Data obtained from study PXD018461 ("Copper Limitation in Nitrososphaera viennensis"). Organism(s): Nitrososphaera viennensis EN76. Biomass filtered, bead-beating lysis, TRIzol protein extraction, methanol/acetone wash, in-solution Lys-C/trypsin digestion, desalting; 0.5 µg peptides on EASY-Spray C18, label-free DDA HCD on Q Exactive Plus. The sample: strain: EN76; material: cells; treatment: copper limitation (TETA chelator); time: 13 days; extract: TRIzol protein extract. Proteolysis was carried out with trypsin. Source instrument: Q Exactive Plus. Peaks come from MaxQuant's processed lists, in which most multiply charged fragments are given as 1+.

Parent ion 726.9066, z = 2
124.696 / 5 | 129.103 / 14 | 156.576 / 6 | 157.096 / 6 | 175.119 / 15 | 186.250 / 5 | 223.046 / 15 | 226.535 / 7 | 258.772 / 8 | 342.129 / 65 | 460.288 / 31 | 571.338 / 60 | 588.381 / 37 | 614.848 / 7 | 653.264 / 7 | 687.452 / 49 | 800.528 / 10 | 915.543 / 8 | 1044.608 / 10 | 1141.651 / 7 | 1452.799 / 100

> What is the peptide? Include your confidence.
[-17.0265]-QLSPEDIVKTALR
Estimated probability: 0.99
Competing matches: n/a

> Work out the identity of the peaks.
175.119 = y1, 342.129 = int. PED, 460.288 = y4, 571.338 = y10²⁺, 588.381 = y5, 614.848 = y11²⁺, 687.452 = y6, 800.528 = y7, 1044.608 = y9, 1141.651 = y10, 1452.799 = p

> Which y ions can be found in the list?
y1, y4, y5, y6, y7, y9, y10 and y11.

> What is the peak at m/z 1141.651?
Assignment for m/z 1141.651: y10, i.e. the last 10 residues (PEDIVKTALR), charge 1+.

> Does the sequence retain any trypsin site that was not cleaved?
1, located after K9.

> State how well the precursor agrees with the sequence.
The calculated value is m/z 726.9065, and the resulting error is +0.2 ppm.